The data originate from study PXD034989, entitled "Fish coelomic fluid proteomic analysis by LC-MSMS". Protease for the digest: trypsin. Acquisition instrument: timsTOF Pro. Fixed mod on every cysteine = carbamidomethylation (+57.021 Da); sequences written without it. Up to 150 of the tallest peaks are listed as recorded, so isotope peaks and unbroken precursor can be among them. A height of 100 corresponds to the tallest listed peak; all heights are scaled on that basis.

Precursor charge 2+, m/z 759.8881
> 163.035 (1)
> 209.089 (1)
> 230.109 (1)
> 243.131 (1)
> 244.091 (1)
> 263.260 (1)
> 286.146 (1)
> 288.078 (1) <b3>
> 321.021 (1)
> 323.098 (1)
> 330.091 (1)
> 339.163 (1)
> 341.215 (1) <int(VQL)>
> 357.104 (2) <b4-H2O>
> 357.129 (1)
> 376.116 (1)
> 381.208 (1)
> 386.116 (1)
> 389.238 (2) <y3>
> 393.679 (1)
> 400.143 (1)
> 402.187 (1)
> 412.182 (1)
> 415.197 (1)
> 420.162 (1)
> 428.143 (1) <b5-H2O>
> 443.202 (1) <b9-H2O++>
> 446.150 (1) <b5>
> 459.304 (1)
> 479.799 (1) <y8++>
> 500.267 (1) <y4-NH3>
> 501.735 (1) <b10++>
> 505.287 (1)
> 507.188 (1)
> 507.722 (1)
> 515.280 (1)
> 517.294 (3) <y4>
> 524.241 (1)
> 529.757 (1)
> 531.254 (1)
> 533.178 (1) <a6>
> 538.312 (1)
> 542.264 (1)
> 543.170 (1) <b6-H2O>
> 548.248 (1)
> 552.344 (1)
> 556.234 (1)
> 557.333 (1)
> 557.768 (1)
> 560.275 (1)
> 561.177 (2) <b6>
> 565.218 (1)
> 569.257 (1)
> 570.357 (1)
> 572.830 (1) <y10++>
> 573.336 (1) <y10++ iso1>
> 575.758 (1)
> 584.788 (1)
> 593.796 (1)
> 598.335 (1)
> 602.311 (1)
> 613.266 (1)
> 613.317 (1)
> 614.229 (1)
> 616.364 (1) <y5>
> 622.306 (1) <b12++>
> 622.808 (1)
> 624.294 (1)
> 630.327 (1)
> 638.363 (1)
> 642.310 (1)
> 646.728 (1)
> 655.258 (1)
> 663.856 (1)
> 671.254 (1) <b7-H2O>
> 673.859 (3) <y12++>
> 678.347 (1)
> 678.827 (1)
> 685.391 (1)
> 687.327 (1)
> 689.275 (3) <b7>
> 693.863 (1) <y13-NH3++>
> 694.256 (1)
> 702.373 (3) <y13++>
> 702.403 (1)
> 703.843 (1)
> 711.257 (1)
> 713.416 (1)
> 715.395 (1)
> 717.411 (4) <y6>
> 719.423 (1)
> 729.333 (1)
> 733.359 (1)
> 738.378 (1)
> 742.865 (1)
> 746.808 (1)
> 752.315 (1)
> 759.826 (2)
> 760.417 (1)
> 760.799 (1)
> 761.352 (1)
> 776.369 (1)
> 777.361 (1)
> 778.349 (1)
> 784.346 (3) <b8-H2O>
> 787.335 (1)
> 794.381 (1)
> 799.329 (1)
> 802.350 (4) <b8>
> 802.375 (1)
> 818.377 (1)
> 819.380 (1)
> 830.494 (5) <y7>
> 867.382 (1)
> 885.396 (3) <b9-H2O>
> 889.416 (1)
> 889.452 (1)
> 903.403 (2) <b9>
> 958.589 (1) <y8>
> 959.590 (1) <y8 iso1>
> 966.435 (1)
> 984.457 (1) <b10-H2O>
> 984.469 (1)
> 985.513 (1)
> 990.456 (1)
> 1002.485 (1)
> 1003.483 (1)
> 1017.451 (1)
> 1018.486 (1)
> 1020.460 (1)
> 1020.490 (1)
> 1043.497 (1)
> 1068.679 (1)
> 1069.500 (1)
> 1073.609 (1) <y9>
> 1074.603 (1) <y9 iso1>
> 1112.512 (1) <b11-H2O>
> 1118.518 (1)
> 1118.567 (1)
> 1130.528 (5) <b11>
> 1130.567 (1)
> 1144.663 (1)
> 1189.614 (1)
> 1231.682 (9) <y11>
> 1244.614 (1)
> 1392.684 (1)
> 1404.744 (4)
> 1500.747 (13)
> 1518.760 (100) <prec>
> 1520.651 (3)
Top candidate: DGDSADKITVQLEK
Probability correct: 99%
PTMs: none
Elemental formula: C63H107N17O26
Calculated monoisotopic mass: 1517.7573 Da
Error: +2.8 ppm
Bond coverage: 12 of 13
Measured neutral mass: 1517.762 Da
Residues whose order the peaks leave open: E13-K14